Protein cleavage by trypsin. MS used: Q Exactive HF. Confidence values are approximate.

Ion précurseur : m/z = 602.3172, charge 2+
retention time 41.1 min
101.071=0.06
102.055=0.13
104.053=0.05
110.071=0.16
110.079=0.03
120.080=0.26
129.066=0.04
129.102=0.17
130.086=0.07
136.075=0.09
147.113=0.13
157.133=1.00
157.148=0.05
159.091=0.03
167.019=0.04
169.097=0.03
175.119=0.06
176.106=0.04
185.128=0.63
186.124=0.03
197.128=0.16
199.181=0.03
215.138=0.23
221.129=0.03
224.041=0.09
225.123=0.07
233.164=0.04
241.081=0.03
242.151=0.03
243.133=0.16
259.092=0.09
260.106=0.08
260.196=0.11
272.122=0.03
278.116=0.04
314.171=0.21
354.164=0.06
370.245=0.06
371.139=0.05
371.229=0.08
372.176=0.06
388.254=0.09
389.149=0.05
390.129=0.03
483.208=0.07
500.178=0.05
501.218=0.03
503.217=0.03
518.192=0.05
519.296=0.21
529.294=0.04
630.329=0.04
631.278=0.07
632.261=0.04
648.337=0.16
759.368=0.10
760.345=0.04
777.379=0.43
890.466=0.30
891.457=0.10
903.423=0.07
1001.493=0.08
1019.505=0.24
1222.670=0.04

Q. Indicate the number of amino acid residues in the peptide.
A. Peptide length = 10 residues.

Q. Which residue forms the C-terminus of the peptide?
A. K = lysine.

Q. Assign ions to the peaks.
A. y1 +K (147.113), y2 +L (260.196), y3 +Q (388.254), y4 +M (519.296), y5 +E (648.337), y6 +E (777.379), y7 +I (890.466), y8 +E (1019.505), b2 +AL (185.128), b3 +E (314.171), y1-H2O (129.102), y1-NH3 (130.086), y3-H2O (370.245), y3-NH3 (371.229), y5-H2O (630.329), y6-H2O (759.368), y6-NH3 (760.345), y8-H2O (1001.493), a2 (157.133), int LE-CO (215.138), int LE-H2O (225.123), int EE-H2O (241.081), int QL (242.151), int LE (243.133), int EE (259.092), int MQ (260.106), int EIE-H2O (354.164), int EMQ-H2O (371.139), int EIE (372.176), int EMQ (389.149), int EIEE (501.218), int IEEM (503.217), int EEMQ (518.192), imm(Q) (101.071), imm(E) (102.055), imm(M) (104.053)

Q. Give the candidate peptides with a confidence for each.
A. ALEIEEMQLK
Estimated confidence: secure, 99%
Alternatives: -

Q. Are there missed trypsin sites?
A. The peptide contains none.